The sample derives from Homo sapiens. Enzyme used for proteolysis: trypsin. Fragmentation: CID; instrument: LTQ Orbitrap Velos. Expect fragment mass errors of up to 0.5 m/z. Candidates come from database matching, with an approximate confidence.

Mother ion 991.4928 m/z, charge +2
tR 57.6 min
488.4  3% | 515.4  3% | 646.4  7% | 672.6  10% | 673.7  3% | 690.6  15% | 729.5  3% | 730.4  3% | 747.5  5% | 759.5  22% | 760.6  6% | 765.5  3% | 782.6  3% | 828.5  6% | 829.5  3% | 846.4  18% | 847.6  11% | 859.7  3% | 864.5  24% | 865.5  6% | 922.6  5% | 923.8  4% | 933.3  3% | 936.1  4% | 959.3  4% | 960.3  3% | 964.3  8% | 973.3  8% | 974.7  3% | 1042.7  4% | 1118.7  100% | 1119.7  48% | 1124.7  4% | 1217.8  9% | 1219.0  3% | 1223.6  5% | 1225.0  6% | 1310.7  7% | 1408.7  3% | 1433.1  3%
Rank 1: SLSM[+15.9949]DSQVPVYSPSIDLK [secure]
PTMs: oxidation on M4; Error: -0.2 ppm; Matched intensity: 73%; From protein: Zinc finger and BTB domain-containing protein 21 (ZBTB21, Q9ULJ3); Observed mass: 1980.971 Da; Order not fixed by the main ion series: S1-Q7, P9-V10, P13-S14, I15-K18
Marked peaks:
488.4  3% (y4) | 515.4  3% (?) | 646.4  7% (?) | 672.6  10% (y6) | 673.7  3% (y6 iso1) | 690.6  15% (?) | 729.5  3% (?) | 730.4  3% (?) | 747.5  5% (b7-H2O) | 759.5  22% (y7) | 760.6  6% (y7 iso1) | 765.5  3% (?) | 782.6  3% (?) | 828.5  6% (?) | 829.5  3% (?) | 846.4  18% (b8-H2O) | 847.6  11% (b8-H2O iso1) | 859.7  3% (?) | 864.5  24% (b8) | 865.5  6% (b8 iso1) | 922.6  5% (y8) | 923.8  4% (?) | 933.3  3% (?) | 936.1  4% (?) | 959.3  4% (?) | 960.3  3% (?) | 964.3  8% (?) | 973.3  8% (?) | 974.7  3% (?) | 1042.7  4% (?) | 1118.7  100% (y10) | 1119.7  48% (y10 iso1) | 1124.7  4% (?) | 1217.8  9% (y11) | 1219.0  3% (?) | 1223.6  5% (b11) | 1225.0  6% (?) | 1310.7  7% (b12) | 1408.7  3% (?) | 1433.1  3% (?)